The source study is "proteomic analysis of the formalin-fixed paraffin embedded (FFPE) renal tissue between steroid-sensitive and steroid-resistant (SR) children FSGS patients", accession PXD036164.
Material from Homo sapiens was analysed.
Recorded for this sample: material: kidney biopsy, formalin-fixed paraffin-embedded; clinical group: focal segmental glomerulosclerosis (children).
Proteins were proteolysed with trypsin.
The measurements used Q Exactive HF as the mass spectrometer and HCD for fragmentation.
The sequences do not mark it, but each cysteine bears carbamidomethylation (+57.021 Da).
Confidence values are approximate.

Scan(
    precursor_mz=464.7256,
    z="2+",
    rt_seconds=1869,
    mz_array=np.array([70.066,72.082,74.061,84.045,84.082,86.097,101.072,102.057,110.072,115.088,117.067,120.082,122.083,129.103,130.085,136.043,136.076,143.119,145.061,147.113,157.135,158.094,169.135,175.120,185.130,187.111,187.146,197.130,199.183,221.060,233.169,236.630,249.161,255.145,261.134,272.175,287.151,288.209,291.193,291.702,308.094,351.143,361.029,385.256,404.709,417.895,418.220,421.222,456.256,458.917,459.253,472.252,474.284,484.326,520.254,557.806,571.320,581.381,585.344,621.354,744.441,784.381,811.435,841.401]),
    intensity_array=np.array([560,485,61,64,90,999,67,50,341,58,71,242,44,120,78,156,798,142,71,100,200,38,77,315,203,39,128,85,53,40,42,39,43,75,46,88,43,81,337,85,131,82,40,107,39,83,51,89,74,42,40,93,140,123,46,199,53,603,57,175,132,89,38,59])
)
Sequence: SGM(+31.99)FWLR [leaning, 75%]
Neutral mass: 927.437 Da
Ion assignments: 86.10 -> imm. L/I | 175.12 -> y1 | 120.08 -> imm. F | 621.35 -> y4 | 474.28 -> y3 | 308.09 -> b3 | 784.38 -> y5 | 288.21 -> y2 | 117.07 -> a2 | 145.06 -> b2 | 841.40 -> y6 | 158.09 -> y1-NH3